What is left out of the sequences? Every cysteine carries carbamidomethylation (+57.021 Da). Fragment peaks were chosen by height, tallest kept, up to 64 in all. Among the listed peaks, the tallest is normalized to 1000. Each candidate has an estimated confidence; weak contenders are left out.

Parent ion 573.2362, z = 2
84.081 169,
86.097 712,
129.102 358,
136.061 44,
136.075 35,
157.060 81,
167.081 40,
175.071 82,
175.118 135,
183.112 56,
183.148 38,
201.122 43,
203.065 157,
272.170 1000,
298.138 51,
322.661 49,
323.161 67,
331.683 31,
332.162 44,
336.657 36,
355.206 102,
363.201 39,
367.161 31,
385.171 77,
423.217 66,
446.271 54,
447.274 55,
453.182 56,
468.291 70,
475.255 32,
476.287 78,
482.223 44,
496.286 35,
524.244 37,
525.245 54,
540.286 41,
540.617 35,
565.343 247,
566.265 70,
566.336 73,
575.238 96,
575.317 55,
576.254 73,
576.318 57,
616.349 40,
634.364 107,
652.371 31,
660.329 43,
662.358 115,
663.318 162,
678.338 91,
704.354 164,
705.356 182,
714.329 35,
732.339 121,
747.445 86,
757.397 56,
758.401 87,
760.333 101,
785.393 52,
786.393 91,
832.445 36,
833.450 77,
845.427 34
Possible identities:
1. SDIS(+79.97)PLT(+79.97)PR [near certain]
Modified residues: phosphorylation on S4 and phosphorylation on T7
Monoisotopic mass: 1144.4567 Da
Matched intensity: 51%
Bond coverage: 6 of 8
Identified fragments:
84.081 169 unassigned,
86.097 712 L/I immonium,
129.102 358 unassigned,
136.061 44 unassigned,
136.075 35 unassigned,
157.060 81 unassigned,
167.081 40 unassigned,
175.071 82 a2,
175.118 135 y1,
183.112 56 unassigned,
183.148 38 unassigned,
201.122 43 unassigned,
203.065 157 b2,
272.170 1000 y2,
298.138 51 b3-H2O,
322.661 49 unassigned,
323.161 67 y5-H2O^2+,
331.683 31 unassigned,
332.162 44 y5^2+,
336.657 36 unassigned,
355.206 102 y3-H3PO4,
363.201 39 unassigned,
367.161 31 unassigned,
385.171 77 b4-H3PO4,
423.217 66 y7-H3PO4^2+,
446.271 54 unassigned,
447.274 55 unassigned,
453.182 56 y3,
468.291 70 y4-H3PO4,
475.255 32 unassigned,
476.287 78 unassigned,
482.223 44 b5-H3PO4,
496.286 35 unassigned,
524.244 37 precursor-H3PO4^2+,
525.245 54 unassigned,
540.286 41 unassigned,
540.617 35 unassigned,
565.343 247 y5-H3PO4,
566.265 70 y4,
566.336 73 unassigned,
575.238 96 unassigned,
575.317 55 unassigned,
576.254 73 unassigned,
576.318 57 unassigned,
616.349 40 unassigned,
634.364 107 unassigned,
652.371 31 unassigned,
660.329 43 unassigned,
662.358 115 unassigned,
663.318 162 y5,
678.338 91 unassigned,
704.354 164 unassigned,
705.356 182 unassigned,
714.329 35 unassigned,
732.339 121 y6-H3PO4,
747.445 86 unassigned,
757.397 56 unassigned,
758.401 87 unassigned,
760.333 101 unassigned,
785.393 52 unassigned,
786.393 91 unassigned,
832.445 36 unassigned,
833.450 77 unassigned,
845.427 34 y7-H3PO4

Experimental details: Species in the dataset: Macaca mulatta and Rattus norvegicus. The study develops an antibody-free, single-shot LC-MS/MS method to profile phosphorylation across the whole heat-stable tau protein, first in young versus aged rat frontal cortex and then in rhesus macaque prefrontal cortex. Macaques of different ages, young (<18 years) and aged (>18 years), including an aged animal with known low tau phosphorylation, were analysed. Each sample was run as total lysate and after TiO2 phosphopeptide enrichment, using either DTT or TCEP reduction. Enzymatic digestion was performed using trypsin. Spectrometer: Q Exactive.